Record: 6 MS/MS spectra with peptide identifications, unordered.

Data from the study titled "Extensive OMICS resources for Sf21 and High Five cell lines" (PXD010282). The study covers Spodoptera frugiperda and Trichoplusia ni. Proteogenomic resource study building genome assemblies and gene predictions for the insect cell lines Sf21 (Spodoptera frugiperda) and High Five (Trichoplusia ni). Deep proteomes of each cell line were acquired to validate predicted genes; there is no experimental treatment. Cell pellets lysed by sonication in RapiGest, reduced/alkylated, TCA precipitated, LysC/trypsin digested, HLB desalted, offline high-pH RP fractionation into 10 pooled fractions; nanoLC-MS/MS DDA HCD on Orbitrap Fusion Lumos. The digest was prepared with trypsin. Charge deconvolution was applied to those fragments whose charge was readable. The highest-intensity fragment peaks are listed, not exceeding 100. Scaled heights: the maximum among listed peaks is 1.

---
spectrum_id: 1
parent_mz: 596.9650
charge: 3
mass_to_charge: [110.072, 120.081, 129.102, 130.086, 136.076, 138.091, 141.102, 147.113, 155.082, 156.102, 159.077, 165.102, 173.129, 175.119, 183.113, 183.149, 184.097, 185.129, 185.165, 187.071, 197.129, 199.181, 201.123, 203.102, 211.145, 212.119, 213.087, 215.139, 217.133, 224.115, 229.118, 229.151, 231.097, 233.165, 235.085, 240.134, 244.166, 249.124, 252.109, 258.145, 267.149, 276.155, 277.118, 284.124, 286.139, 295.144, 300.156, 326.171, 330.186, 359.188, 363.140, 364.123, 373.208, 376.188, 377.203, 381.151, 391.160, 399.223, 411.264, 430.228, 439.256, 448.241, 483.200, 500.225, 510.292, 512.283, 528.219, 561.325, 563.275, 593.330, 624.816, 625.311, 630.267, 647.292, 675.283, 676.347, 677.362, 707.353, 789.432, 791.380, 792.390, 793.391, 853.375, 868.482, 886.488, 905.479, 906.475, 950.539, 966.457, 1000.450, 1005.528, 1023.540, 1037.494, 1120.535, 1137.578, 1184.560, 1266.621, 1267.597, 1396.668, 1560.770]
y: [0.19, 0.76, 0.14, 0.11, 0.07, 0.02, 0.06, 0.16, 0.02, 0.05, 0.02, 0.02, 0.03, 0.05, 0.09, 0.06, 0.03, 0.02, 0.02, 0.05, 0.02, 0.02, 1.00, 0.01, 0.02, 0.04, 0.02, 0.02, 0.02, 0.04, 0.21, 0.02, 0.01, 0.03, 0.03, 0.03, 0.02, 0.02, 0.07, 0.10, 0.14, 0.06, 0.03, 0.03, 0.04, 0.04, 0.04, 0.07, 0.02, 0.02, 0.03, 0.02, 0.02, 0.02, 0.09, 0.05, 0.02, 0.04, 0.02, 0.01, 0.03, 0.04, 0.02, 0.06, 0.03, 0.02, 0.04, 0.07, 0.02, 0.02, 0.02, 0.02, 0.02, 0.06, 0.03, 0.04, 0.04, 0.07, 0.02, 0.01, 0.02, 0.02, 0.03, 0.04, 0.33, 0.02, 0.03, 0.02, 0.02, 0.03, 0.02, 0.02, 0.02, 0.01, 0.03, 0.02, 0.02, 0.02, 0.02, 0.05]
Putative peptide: DLFFENHPIDLATEK [almost certain, 99%]
Modifications: none
Peaks accounted for: 147.11 is y1 +K, 276.16 is y2 +E, 377.20 is y3 +T, 448.24 is y4 +A, 561.33 is y5 +L, 676.35 is y6 +D, 789.43 is y7 +I, 886.49 is y8 +P, 1023.54 is y9 +H, 512.28 is y9++, 1137.58 is y10 +N, 1266.62 is y11 +E, 707.35 is y12++ +F, 1560.77 is y13 +F, 229.12 is b2 +DL, 376.19 is b3 +F, 1000.45 is b8, 129.10 is y1-H2O, 130.09 is y1-NH3, 258.15 is y2-H2O, 359.19 is y3-H2O, 430.23 is y4-H2O, 868.48 is y8-H2O, 1005.53 is y9-H2O, 624.82 is y11-H2O++, 625.31 is y11-NH3++, 1396.67 is y12-NH3, 201.12 is a2, 183.15 is int(PI-CO), 185.13 is int(LA), 203.10 is int(TE-CO), 211.15 is int(PI), 213.09 is int(TE-H2O), 224.12 is int(NH-CO), 231.10 is int(TE), 249.12 is int(FE-CO), 252.11 is int(NH), 267.15 is int(FF-CO), 277.12 is int(FE), 295.14 is int(FF), 300.16 is int(DLA), 326.17 is int(PID), 363.14 is int(ENH-H2O), 381.15 is int(ENH), 391.16 is int(FEN), 439.26 is int(PIDL), 510.29 is int(PIDLA), 528.22 is int(FENH), 110.07 is Imm-H, 120.08 is Imm-F

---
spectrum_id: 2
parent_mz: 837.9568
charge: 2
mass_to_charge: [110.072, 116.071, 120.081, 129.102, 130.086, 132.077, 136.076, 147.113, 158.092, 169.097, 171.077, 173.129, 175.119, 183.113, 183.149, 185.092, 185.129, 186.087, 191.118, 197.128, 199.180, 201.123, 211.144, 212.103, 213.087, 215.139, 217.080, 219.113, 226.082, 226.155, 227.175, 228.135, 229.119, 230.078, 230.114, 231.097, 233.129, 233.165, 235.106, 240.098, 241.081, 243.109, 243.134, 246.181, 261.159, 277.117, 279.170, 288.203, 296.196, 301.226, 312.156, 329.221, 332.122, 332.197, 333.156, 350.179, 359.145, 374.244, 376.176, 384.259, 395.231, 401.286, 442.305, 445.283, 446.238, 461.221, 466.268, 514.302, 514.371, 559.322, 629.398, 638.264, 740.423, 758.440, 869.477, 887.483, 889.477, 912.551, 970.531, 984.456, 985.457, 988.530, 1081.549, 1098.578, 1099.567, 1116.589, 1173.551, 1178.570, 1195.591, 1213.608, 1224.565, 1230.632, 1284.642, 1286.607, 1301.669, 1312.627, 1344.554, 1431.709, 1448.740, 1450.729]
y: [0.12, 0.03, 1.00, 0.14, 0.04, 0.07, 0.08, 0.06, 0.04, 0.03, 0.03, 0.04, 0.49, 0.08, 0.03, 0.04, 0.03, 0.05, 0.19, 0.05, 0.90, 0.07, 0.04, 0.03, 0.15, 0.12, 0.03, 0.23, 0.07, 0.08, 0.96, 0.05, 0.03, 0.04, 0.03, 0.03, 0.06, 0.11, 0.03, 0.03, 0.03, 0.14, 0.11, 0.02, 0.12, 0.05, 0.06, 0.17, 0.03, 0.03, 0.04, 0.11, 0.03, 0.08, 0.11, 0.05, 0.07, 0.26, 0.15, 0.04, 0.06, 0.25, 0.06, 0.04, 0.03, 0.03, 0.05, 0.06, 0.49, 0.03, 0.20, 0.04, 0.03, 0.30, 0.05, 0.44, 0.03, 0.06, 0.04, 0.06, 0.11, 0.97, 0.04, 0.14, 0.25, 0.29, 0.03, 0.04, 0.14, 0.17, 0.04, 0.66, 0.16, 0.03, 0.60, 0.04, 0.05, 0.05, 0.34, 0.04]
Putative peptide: LLFANQTEEDILLR [almost certain, 99%]
Modifications: none
Peaks accounted for: 175.12 is y1 +R, 288.20 is y2 +L, 401.29 is y3 +L, 514.37 is y4 +I, 629.40 is y5 +D, 758.44 is y6 +E, 887.48 is y7 +E, 988.53 is y8 +T, 1116.59 is y9 +Q, 1230.63 is y10 +N, 1301.67 is y11 +A, 1448.74 is y12 +F, 227.18 is b2 +LL, 374.24 is b3 +F, 445.28 is b4 +A, 559.32 is b5 +N, 158.09 is y1-NH3, 384.26 is y3-NH3, 740.42 is y6-H2O, 869.48 is y7-H2O, 1098.58 is y9-H2O, 1099.57 is y9-NH3, 1213.61 is y10-NH3, 1284.64 is y11-NH3, 1431.71 is y12-NH3, 199.18 is a2, 186.09 is int(AN), 191.12 is int(FA-CO), 201.12 is int(DI-CO), 212.10 is int(QT-H2O), 213.09 is int(TE-H2O), 219.11 is int(FA), 229.12 is int(DI), 230.11 is int(QT), 231.10 is int(TE), 233.17 is int(LF-CO), 243.11 is int(NQ), 261.16 is int(LF), 332.20 is int(LFA), 333.16 is int(FAN), 446.24 is int(LFAN), 120.08 is Imm-F

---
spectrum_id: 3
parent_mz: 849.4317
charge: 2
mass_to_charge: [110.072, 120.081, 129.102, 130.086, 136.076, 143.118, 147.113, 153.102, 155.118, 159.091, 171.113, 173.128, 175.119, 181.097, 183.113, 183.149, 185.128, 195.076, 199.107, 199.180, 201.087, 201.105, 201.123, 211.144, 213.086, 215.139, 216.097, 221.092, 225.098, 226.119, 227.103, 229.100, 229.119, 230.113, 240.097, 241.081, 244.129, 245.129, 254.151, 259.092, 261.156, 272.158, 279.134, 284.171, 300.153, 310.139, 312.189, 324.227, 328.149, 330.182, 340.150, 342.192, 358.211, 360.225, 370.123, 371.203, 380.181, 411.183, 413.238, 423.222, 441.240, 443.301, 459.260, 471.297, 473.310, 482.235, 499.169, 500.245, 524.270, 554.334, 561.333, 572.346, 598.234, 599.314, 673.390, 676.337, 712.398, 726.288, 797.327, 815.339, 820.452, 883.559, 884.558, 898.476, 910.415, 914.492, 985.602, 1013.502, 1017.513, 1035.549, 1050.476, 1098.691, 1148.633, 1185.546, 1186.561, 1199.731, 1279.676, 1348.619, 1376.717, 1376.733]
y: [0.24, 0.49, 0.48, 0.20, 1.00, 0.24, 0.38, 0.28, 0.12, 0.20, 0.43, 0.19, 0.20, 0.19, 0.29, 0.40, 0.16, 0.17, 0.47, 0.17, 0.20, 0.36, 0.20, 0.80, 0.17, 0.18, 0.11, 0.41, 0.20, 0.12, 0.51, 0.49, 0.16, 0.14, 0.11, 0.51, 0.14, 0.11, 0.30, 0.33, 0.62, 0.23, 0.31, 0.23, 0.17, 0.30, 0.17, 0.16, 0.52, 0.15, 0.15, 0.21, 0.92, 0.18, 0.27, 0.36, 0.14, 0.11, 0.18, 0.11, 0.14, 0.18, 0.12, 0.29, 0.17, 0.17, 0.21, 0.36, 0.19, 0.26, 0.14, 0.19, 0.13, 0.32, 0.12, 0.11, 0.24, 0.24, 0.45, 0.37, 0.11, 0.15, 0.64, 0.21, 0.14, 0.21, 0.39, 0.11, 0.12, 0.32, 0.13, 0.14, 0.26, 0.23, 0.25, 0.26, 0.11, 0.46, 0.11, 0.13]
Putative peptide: YGTPMLSQFAELVNK [almost certain, 99%]
Modifications: none
Peaks accounted for: 147.11 is y1 +K, 261.16 is y2 +N, 360.23 is y3 +V, 473.31 is y4 +L, 673.39 is y6 +AE, 820.45 is y7 +F, 1035.55 is y9 +SQ, 1148.63 is y10 +L, 1279.68 is y11 +M, 1376.72 is y12 +P, 221.09 is b2 +YG, 129.10 is y1-H2O, 130.09 is y1-NH3, 244.13 is y2-NH3, 120.08 is Imm-F, 136.08 is Imm-Y

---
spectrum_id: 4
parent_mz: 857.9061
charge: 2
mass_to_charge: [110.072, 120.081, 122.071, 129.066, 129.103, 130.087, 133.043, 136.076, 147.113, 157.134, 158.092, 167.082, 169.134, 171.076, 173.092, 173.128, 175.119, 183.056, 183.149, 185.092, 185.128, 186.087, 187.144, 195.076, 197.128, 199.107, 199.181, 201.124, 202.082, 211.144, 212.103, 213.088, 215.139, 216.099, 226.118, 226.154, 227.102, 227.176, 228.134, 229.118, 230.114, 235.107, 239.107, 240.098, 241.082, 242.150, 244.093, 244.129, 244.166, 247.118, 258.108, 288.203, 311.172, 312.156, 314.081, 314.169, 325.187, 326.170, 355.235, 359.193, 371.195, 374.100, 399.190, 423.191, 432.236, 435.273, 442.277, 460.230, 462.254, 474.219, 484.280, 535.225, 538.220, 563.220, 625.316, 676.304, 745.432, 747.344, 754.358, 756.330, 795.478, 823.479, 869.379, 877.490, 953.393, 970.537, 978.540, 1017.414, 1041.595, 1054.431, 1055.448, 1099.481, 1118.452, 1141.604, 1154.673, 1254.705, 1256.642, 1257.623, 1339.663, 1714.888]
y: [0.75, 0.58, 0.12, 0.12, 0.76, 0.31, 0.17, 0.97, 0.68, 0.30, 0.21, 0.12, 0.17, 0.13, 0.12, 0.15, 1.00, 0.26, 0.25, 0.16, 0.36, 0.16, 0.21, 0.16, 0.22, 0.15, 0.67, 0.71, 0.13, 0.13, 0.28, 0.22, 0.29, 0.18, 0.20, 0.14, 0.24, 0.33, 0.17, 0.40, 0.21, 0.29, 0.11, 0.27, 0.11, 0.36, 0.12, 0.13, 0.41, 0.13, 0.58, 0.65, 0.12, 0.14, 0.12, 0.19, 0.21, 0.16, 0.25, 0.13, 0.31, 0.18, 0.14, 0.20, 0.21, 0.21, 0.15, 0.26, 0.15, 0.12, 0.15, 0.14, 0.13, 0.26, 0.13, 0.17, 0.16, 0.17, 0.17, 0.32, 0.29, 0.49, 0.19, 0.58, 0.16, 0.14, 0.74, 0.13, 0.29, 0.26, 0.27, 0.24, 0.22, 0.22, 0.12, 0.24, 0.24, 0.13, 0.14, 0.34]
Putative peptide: LLQEITTC(+57.02)FADM(+15.99)EK [highly likely, 90%]
Modifications: carbamidomethylation on C8 and oxidation on M12; Protein's organism: Spodoptera frugiperda
Peaks accounted for: 147.11 is y1 +K, 423.19 is y3 +M(+15.99)E, 538.22 is y4 +D, 756.33 is y6 +FA, 1017.41 is y8 +TC(+57.02), 1118.45 is y9 +T, 227.18 is b2 +LL, 355.24 is b3 +Q, 484.28 is b4 +E, 129.10 is y1-H2O, 130.09 is y1-NH3, 359.19 is y3-CH4SO, 474.22 is y4-CH4SO, 199.18 is a2, 120.08 is Imm-F, 133.04 is Imm-C(cam)

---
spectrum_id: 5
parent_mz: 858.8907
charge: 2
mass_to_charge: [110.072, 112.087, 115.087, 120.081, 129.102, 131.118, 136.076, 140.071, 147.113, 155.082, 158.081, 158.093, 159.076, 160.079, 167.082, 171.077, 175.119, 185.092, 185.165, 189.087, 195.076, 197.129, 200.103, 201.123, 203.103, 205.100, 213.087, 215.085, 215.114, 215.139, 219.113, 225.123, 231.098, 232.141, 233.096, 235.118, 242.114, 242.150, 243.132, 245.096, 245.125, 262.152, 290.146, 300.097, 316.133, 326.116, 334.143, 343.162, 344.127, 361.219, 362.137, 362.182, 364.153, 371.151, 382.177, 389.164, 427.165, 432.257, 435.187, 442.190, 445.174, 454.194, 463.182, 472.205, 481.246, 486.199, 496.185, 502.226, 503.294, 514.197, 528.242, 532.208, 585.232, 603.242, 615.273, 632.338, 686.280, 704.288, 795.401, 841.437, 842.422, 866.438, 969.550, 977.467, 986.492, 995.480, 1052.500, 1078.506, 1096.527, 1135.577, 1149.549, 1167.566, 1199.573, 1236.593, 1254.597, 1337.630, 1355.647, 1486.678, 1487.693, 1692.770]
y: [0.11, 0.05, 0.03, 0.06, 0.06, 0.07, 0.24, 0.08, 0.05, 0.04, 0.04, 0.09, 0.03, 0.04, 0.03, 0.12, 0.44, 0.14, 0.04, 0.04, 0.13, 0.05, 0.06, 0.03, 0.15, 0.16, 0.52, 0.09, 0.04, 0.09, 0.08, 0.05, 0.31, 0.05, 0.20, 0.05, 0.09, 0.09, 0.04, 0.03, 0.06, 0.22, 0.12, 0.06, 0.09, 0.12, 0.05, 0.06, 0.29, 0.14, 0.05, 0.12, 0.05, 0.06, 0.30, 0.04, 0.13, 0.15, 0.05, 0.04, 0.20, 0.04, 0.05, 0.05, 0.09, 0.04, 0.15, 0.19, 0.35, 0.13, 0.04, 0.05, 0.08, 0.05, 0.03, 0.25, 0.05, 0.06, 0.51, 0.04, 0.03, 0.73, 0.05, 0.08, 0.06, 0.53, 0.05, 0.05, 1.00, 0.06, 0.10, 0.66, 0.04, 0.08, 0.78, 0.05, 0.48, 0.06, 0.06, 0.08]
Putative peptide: ETMTSATEAYEAAVSR [almost certain, 99%]
Modifications: none; Protein's organism: Spodoptera frugiperda
Peaks accounted for: 175.12 is y1 +R, 262.15 is y2 +S, 361.22 is y3 +V, 432.26 is y4 +A, 503.29 is y5 +A, 632.34 is y6 +E, 795.40 is y7 +Y, 866.44 is y8 +A, 995.48 is y9 +E, 1096.53 is y10 +T, 1167.57 is y11 +A, 1254.60 is y12 +S, 1355.65 is y13 +T, 1486.68 is y14 +M, 231.10 is b2 +ET, 362.14 is b3 +M, 463.18 is b4 +T, 158.09 is y1-NH3, 245.13 is y2-NH3, 977.47 is y9-H2O, 1149.55 is y11-H2O, 1236.59 is y12-H2O, 1337.63 is y13-H2O, 213.09 is b2-H2O, 344.13 is b3-H2O, 445.17 is b4-H2O, 532.21 is b5-H2O, 603.24 is b6-H2O, 704.29 is b7-H2O, 203.10 is a2, 334.14 is a3, 159.08 is int(SA), 171.08 is int(TS-H2O), 189.09 is int(TS), 205.10 is int(TM-CO), 215.09 is int(TM-H2O), 233.10 is int(TM), 242.15 is int(AAV), 364.15 is int(EAY), 389.16 is int(SATE), 435.19 is int(AYEA), 112.09 is Imm-R-NH3, 136.08 is Imm-Y, 1487.69 is y14 iso1

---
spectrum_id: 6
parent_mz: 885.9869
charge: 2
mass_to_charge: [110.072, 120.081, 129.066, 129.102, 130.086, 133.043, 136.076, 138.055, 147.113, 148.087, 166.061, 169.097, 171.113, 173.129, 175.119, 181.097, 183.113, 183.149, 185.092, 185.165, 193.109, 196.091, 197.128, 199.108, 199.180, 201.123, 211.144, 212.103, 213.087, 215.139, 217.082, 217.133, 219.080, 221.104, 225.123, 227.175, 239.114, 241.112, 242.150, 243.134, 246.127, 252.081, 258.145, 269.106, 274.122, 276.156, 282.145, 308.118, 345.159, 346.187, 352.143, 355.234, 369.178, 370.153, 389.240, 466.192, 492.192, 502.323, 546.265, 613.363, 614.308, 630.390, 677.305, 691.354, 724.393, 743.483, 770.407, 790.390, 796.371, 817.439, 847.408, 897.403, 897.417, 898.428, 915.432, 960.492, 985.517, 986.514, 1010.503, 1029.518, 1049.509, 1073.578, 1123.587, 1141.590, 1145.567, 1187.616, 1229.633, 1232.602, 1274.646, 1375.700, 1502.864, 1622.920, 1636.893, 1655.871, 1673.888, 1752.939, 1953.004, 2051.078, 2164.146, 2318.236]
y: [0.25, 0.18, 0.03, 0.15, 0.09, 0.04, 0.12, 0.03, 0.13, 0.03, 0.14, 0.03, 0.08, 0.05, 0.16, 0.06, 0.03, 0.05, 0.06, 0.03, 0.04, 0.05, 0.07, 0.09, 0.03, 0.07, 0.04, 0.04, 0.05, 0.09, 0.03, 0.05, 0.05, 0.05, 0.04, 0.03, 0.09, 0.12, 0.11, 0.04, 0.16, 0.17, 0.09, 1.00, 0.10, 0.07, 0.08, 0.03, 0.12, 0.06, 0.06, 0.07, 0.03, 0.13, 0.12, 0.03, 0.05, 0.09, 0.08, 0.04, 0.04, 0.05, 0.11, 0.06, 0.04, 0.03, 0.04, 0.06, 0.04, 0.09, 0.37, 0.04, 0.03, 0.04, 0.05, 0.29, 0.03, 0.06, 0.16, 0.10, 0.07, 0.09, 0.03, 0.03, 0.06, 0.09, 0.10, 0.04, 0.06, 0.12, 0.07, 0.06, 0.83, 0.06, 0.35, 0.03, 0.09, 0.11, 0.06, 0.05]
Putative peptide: MHTETTLTLIQILEK [almost certain, 99%]
Modifications: none
Peaks accounted for: 147.11 is y1 +K, 276.16 is y2 +E, 389.24 is y3 +L, 502.32 is y4 +I, 630.39 is y5 +Q, 1502.86 is y13, 269.11 is b2 +MH, 370.15 is b3 +T, 915.43 is b8, 1141.59 is b10 +LI, 129.10 is y1-H2O, 130.09 is y1-NH3, 258.15 is y2-H2O, 613.36 is y5-NH3, 1622.92 is y14-NH3, 352.14 is b3-H2O, 796.37 is b7-H2O, 897.42 is b8-H2O, 1010.50 is b9-H2O, 1123.59 is b10-H2O, 241.11 is a2, 355.23 is int(LIQ), 110.07 is Imm-H